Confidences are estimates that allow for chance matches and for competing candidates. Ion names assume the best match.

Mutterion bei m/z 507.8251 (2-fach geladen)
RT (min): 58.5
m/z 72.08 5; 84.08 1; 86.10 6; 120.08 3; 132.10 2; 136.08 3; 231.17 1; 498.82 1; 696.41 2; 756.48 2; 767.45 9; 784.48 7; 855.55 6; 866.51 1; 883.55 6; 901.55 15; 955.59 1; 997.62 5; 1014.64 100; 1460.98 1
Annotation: {"132.10": "y1 +L", "231.17": "y2 +V", "784.48": "b7", "883.55": "b8 +V", "696.41": "b6-NH3", "767.45": "b7-NH3", "866.51": "b8-NH3", "756.48": "a7", "855.55": "a8", "498.82": "p-H2O++", "1014.64": "p", "72.08": "imm(V)", "86.10": "imm(L/I)"}
Best candidate: RIRSSLAVL - highly likely
Calculated monoisotopic mass: 1013.6346 Da; Error: +1.1 ppm; Intensity explained: 84%; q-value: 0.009; Source protein: Protein phosphatase 1 regulatory subunit 37 (PPP1R37, O75864); Residues whose order the peaks leave open: R1-A7

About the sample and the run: The sample under study is from Homo sapiens. Sample conditions: extract: MHC class I immunoprecipitated peptides. The analysis was done without digesting the sample with a protease. Instrument for these spectra: orbitrap.